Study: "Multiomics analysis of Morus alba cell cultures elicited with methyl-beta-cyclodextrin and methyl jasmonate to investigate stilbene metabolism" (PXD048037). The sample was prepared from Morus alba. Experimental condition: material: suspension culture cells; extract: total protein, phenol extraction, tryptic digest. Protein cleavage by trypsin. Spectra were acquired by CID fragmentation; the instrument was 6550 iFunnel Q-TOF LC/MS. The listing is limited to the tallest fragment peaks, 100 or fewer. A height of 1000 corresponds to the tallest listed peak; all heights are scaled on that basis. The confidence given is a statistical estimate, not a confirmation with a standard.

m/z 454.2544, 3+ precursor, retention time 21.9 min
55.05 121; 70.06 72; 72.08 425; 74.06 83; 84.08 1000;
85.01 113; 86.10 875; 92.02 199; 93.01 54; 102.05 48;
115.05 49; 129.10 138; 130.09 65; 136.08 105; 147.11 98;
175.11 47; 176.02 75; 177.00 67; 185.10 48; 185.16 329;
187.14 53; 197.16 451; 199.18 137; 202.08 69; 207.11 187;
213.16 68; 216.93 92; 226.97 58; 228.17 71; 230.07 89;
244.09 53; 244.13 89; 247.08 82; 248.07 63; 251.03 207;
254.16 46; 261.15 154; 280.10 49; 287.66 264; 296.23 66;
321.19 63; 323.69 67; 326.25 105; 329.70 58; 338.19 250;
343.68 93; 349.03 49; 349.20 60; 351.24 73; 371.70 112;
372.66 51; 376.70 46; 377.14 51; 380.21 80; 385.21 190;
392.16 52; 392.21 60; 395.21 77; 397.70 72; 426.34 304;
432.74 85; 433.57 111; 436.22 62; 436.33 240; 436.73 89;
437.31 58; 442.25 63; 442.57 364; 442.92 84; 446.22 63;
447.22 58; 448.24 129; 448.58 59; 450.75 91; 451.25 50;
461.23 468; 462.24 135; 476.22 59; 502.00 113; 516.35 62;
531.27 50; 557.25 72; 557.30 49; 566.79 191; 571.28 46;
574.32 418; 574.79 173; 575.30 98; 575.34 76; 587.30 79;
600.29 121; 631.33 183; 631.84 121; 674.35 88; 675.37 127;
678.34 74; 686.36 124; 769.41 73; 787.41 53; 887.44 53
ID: VLKDETTLAENK
Confidence: high, 90%
Calculated mass: 1359.7246 Da; Intensity explained: 46%; Bonds covered: 7 of 11; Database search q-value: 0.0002; Precursor neutral mass: 1359.741 Da
Explained peaks: imm. K-NH3 84.08, imm. L/I 86.10, y4 461.23, imm. V 72.08, y5 574.32, a2 185.16, y5++ 287.66, y6++ 338.19, b7-H2O++ 385.21, y11++ 631.33, y10++ 574.79, y2 261.15, parent-H2O+++ 448.24, y6 675.37, b6 686.36, y1 147.11, b6++ 343.68, b8++ 450.75, y2-NH3 244.13, y1++ 74.06, b7-H2O 769.41, b2 213.16, y1-NH3 130.09, b8-NH3++ 442.25, b7 787.41, y8-H2O 887.44, y5-NH3 557.30, imm. E 102.05